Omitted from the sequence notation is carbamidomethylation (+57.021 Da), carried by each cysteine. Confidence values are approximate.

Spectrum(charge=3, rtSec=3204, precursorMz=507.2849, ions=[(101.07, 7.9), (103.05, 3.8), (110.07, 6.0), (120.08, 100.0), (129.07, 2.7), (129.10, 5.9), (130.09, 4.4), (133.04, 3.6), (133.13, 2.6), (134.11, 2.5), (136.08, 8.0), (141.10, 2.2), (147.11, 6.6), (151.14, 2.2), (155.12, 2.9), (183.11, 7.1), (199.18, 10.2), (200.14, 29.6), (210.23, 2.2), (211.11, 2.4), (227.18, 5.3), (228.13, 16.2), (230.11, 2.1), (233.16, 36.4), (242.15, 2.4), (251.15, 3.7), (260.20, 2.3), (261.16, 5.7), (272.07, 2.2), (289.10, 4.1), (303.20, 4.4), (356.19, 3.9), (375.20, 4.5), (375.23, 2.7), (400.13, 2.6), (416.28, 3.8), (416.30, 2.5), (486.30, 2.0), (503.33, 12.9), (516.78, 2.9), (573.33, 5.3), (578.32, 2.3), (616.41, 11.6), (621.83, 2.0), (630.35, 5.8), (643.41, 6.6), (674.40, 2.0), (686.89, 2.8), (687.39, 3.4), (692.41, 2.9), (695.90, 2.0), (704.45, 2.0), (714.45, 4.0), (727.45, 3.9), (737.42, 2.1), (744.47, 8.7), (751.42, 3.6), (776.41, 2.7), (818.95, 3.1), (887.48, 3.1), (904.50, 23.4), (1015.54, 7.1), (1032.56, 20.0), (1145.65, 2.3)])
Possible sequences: {"FLNIQCQLSRLK": 0.99}
Calculated mass: 1518.8341 Da
Mass error: -0.8 ppm
Intensity explained: 75%
Organism: Homo sapiens
Precursor neutral mass: 1518.833 Da
Assignments:
ion	m/z
imm Q	101.07
imm F	120.08
y1-H2O	129.10
y1-NH3	130.09
imm C(cam)	133.04
y1	147.11
y3-NH3++	200.14
int. LN	228.13
a2	233.16
int. IQ	242.15
y2	260.20
b2	261.16
int. QC	289.10
int. NIQ	356.19
b3	375.20
y3	416.30
y4-NH3	486.30
y4	503.33
y8++	516.78
y9++	573.33
y5	616.41
y10++	630.35
y11++	686.89
y11++ 13C	687.39
y6-NH3	727.45
y6	744.47
y7-NH3	887.48
y7	904.50
y8-NH3	1015.54
y8	1032.56
y9	1145.65

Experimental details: The sample material stems from Homo sapiens. Experimental condition: material: T lymphocyte nuclei; silac mix: resting vs IL-2 stimulated 5 min. Digestion enzyme: trypsin. Tandem mass spectra were obtained by HCD.